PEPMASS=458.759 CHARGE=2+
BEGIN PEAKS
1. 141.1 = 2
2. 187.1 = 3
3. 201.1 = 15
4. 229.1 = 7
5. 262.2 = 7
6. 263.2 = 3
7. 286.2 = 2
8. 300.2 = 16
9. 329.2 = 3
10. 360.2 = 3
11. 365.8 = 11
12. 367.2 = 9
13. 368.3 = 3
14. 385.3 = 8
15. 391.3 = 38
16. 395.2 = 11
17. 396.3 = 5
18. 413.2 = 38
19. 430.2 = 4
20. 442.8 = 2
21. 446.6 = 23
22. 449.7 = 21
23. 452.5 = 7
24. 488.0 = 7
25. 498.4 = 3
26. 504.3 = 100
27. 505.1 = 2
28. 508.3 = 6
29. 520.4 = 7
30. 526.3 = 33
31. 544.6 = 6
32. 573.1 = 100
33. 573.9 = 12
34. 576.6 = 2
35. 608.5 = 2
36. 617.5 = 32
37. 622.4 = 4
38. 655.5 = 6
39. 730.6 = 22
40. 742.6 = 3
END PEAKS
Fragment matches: 262.2 y2, 391.3 y3, 504.3 y4, 617.5 y5, 730.6 y6, 365.8 y6++, 187.1 b2, 300.2 b3, 413.2 b4, 526.3 b5, 655.5 b6, 742.6 b7, 395.2 b4-H2O, 508.3 b5-H2O, 385.3 a4, 498.4 a5, 449.7 p-H2O++, 505.1 y4 isotope
Rank 1: ADLLIESR
Confidence in the match: 99%
Modifications: none
Formula: C39H69N11O14
Bond coverage: 6 of 7
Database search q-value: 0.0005
Taxon: Bacillus subtilis

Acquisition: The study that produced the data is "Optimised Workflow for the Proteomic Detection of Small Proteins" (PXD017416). Biological source: Bacillus subtilis subsp. subtilis str. 168. Cleaved with trypsin. Fragmented using CID. Fragment m/z values are accurate only to about 0.5.